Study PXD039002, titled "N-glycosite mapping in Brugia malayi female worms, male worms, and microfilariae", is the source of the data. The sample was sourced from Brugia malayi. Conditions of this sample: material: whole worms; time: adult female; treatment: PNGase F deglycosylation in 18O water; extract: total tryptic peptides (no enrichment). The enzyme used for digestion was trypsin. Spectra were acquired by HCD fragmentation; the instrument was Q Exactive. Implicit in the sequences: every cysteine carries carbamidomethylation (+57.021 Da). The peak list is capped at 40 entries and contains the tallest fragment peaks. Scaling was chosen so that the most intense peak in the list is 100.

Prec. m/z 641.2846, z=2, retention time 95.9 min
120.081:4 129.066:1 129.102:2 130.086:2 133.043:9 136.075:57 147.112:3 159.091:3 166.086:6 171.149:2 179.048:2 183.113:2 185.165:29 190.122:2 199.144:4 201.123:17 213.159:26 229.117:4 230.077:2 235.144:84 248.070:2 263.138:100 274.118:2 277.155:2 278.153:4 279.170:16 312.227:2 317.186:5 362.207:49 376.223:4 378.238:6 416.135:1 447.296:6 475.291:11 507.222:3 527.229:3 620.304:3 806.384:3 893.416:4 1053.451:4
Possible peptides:
#1 DLCSWINDMK [0.90]
Modified residues: only the fixed ones | Chemical formula: C54H84N14O18S2 | Calculated mass: 1280.5529 Da | Matched intensity: 13% | Backbone bonds with an ion: 7 of 9 | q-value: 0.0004 | Species: Brugia malayi | Observed mass: 1280.555 Da
Annotation: 129.102 y1-H2O; 130.086 y1-NH3; 133.043 Imm-C(cam); 147.112 y1; 159.091 Imm-W; 201.123 a2; 229.117 b2; 278.153 y2; 507.222 y4; 527.229 y8++; 620.304 y5; 806.384 y6; 893.416 y7; 1053.451 y8